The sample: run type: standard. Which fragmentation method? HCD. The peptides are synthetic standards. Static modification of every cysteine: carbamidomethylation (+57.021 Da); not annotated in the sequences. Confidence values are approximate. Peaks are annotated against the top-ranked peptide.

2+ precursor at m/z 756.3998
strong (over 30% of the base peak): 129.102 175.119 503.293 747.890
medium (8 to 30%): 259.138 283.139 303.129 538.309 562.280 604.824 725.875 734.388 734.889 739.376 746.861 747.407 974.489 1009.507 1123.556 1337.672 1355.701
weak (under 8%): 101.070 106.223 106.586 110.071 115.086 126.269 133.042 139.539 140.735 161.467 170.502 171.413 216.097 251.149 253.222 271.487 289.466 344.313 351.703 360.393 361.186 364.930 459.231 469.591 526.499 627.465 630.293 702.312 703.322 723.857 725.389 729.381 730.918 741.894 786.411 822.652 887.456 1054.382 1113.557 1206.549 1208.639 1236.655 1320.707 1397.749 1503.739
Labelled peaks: {"175.119": "y1", "503.293": "y5", "729.381": "y7", "786.411": "y8", "887.456": "y9", "974.489": "y10", "283.139": "b3", "538.309": "b5", "1009.507": "b10", "1123.556": "b12", "562.280": "b12++", "1337.672": "b14", "259.138": "y2-NH3", "1113.557": "y11-NH3", "747.890": "parent-NH3++", "101.070": "Q immonium"}
Proposed peptide: PGQVRSTGPEGGLTR
Confidence in the match: 99%
Modifications: none
Mass error: -0.1 ppm
Explained intensity: 44%
Bond coverage: 8 of 14
Observed mass: 1510.785 Da